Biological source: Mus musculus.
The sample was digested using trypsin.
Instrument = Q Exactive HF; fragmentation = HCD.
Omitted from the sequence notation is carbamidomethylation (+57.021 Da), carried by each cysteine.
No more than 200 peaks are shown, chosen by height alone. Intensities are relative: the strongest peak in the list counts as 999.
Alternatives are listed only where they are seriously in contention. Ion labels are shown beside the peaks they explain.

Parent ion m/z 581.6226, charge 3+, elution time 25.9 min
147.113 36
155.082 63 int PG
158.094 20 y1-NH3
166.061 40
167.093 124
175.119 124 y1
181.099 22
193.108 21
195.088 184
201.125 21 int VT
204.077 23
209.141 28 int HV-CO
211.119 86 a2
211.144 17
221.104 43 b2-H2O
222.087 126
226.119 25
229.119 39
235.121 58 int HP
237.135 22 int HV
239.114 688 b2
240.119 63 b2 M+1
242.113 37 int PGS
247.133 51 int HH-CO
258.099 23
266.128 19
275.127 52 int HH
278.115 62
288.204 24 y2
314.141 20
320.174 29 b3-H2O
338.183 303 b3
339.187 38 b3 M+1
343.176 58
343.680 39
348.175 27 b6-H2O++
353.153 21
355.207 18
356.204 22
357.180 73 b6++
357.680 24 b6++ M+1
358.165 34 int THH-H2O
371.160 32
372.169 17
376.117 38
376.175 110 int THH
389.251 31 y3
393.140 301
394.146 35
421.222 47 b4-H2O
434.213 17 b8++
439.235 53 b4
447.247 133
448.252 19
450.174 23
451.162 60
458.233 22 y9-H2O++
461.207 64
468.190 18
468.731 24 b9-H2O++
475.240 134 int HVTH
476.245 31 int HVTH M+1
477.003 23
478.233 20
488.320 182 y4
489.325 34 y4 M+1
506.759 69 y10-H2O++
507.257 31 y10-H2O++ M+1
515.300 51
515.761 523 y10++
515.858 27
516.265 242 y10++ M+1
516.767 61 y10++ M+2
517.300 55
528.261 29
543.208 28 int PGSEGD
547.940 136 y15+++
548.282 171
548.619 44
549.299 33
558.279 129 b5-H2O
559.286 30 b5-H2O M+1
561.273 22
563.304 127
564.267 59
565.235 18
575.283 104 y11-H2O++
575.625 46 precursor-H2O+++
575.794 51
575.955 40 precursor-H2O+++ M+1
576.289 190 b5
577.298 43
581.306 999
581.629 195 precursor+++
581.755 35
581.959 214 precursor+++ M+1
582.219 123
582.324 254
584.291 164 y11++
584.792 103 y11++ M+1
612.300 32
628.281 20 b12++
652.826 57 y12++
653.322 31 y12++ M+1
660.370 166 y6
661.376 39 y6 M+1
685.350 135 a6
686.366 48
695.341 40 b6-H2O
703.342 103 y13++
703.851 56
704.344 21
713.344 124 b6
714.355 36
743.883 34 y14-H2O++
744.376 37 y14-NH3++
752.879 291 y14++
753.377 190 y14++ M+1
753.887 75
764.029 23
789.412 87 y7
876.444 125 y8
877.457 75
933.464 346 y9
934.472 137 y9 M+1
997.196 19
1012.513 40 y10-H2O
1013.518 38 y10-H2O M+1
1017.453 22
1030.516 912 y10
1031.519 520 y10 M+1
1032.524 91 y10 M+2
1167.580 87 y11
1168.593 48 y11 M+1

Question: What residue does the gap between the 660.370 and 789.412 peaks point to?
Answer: The gap equals 129.042 and corresponds to glutamate (E), which has a residue mass of 129.043.

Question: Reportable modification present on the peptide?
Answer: No modifications to list.

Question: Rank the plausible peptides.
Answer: THVTHHPGSEGDVTLR
How sure: 99%